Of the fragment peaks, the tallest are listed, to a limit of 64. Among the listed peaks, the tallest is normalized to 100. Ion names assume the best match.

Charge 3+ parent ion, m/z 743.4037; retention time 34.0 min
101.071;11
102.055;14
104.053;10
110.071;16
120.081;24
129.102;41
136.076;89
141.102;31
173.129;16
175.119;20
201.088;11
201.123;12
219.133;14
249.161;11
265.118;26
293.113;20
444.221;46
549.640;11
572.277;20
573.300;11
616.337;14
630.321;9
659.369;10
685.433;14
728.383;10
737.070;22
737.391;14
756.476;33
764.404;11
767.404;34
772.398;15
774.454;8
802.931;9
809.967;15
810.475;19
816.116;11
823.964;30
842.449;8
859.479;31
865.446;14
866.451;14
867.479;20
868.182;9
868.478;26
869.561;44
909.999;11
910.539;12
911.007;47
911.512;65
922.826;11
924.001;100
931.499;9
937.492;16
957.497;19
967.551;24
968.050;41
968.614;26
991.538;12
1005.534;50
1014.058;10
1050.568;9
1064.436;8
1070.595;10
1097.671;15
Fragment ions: 219.133 is y2 +LS, 728.383 is b6, 865.446 is b7 +H, 823.964 is b14²⁺, 859.479 is b15²⁺ +A, 924.001 is b16²⁺ +E, 1005.534 is b17²⁺ +Y, 201.123 is y2-H2O, 737.391 is precursor-H2O³⁺, 101.071 is immonium Q, 102.055 is immonium E, 110.071 is immonium H, 136.076 is immonium Y, 866.451 is b7+i
Suggested sequence: SRLHYAHKELQGLLAEYLS (high)
Intensity explained: 30% | Bonds covered: 6 of 18 | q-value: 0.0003 | Protein's organism: Akkermansia muciniphila | Precursor neutral mass: 2227.189 Da
Likely interfering peptide: FGGQEVIAGNIIIR/2 at m/z 743.92, with 175.119 is y1, 685.433 is y6, 756.476 is y7, 869.561 is y8, 1097.671 is y10

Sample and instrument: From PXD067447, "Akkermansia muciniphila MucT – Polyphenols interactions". Origin (species): Akkermansia muciniphila ATCC BAA-835. Experimental condition: strain: MucT (ATCC BAA-835); material: cells; medium: basal medium; treatment: vehicle control; time: 12 h. Enzyme used for proteolysis: trypsin. Fragmentation by HCD; spectra measured on Orbitrap Exploris 480.